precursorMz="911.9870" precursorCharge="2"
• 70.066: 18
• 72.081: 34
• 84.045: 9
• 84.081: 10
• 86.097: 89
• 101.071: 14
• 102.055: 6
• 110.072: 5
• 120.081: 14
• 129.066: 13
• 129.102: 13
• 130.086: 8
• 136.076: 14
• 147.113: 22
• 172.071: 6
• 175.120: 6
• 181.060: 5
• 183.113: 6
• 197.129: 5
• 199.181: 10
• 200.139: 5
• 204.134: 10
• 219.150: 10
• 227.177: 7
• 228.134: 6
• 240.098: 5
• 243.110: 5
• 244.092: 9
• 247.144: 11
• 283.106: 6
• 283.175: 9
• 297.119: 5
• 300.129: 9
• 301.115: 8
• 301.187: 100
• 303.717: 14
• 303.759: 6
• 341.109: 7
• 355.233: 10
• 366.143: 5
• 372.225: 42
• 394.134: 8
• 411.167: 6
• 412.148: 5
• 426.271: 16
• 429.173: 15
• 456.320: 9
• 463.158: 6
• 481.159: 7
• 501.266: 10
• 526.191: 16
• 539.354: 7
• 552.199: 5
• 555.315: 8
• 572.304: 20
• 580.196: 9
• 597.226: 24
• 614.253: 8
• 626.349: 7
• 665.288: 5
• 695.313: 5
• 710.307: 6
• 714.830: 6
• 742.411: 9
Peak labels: Imm-P at 70.066 | Imm-V at 72.081 | Imm-E-H2O at 84.045 | Imm-K-NH3 at 84.081 | Imm-L/I at 86.097 | a2 at 101.071 | Imm-E at 102.055 | b2 at 129.066 | y1-H2O at 129.102 | y1-NH3 at 130.086 | y1 at 147.113 | int(GN) at 172.071 | y2 at 204.134 | int(AGN) at 243.110 | int(NE) at 244.092 | b4-NH3 at 283.106 | y3-H2O at 283.175 | b4 at 300.129 | int(GNE) at 301.115 | y3 at 301.187 | int(ALAV) at 355.233 | y4 at 372.225 | b5-NH3 at 412.148 | b5 at 429.173 | y5 at 501.266 | b6-NH3 at 526.191 | y6 at 572.304 | b7-NH3 at 597.226 | b7 at 614.253 | b8-NH3 at 710.307 | y8 at 742.411
Top hit: GAGNENALAVALAVAEAPGK [99%]
Modified residues: none
Molecular formula: C78H131N23O27
Theoretical neutral mass: 1821.9585 Da
Share of listed intensity explained: 69%
Bond coverage: 11 of 19
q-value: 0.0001
From protein: Chromosomal replication initiator protein DnaA (dnaA, A0A3F3HC62)
Precursor neutral mass: 1821.959 Da
Order not fixed by the main ion series: G1-A2, G3-N4, N6-A7, L8-L12, A13-V14

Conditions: The sample originates from Fructobacillus tropaeoli. Recorded for this sample: strain: CRL 2034; material: cell-free extract; medium: MRSf; time: 24 h growth; extract: size-exclusion chromatography selenium peak fraction, trypsin digest. Enzymatic digestion was performed using trypsin. Acquisition: HCD on Q Exactive HF.